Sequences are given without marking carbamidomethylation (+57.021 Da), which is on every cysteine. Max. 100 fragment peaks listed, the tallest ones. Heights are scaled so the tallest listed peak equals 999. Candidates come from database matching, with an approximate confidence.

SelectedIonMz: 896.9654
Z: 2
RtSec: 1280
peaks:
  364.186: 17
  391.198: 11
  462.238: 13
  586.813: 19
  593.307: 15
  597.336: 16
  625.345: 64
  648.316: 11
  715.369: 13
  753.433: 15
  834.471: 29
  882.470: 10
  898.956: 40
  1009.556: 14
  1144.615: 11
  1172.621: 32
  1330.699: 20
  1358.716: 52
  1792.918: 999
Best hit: SYLAWYQQKPGQAPR, probability 90%
Formula: C83H121N23O22
Matched intensity: 88%
Bonds covered: 6 of 14
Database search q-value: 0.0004
Measured neutral mass: 1791.916 Da
Identified fragments: 364.186 is b(3), 586.813 is y(10)(2+), 625.345 is y(6), 715.369 is y(12)(2+), 753.433 is y(7), 1009.556 is y(9), 1172.621 is y(10), 1358.716 is y(11), 1792.918 is precursor

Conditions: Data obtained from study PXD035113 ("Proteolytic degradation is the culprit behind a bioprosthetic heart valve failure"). The sample analysed here came from Homo sapiens. enzyme=trypsin. Measured on maXis.